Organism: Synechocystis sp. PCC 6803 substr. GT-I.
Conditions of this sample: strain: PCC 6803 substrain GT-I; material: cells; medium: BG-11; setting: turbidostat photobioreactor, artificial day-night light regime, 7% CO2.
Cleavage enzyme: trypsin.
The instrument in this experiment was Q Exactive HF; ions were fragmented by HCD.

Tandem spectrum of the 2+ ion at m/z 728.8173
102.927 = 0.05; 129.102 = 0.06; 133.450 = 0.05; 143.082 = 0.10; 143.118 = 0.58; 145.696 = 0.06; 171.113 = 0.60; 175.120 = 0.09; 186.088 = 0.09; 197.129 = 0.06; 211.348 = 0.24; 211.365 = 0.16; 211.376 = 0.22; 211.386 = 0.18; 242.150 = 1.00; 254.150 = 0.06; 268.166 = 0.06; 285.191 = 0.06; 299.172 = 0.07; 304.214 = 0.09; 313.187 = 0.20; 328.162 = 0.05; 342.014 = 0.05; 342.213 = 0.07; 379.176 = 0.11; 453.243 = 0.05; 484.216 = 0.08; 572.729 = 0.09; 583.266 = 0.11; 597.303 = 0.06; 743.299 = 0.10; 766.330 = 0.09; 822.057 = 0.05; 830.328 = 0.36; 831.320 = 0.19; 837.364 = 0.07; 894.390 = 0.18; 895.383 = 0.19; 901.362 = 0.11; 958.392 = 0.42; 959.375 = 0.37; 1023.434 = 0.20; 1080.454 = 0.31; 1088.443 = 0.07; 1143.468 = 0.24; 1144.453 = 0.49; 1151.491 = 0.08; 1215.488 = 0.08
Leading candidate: no peptide assigned
Observed mass: 1455.620 Da